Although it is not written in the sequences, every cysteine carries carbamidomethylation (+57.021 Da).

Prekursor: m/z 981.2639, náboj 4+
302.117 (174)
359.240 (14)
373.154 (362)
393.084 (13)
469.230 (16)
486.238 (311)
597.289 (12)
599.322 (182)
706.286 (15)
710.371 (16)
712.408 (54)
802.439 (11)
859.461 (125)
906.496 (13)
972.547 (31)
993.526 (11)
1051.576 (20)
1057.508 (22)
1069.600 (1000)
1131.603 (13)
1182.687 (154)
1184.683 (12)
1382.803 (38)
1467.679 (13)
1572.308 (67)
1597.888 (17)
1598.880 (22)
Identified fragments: 359.24 -> y3 +LAR, 802.44 -> y7, 859.46 -> y8 +G, 972.55 -> y9 +L, 1069.60 -> y10 +P, 1182.69 -> y11 +L, 1382.80 -> y13 +SL, 1597.89 -> y16 +GSA, 302.12 -> b2 +[Acetyl]-MQ, 373.15 -> b3 +A, 486.24 -> b4 +L, 599.32 -> b5 +I, 712.41 -> b6 +I, 1057.51 -> b9 +CNA, 469.23 -> internal PELE, 597.29 -> internal PELEQ, 710.37 -> internal PELEQL, 1598.88 -> y16 isotope
Potential peptides:
- [Acetyl]-MQALIICNAESPELEQLTIQGSASLLPLGNETVLAR [0.90]
PTMs: acetylation on the N-terminus; Error: +1.0 ppm; Intensity explained: 94%; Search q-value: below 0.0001; Taxon: Schistosoma mansoni

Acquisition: The biological material was derived from Schistosoma mansoni. Proteins were subjected to digestion with trypsin.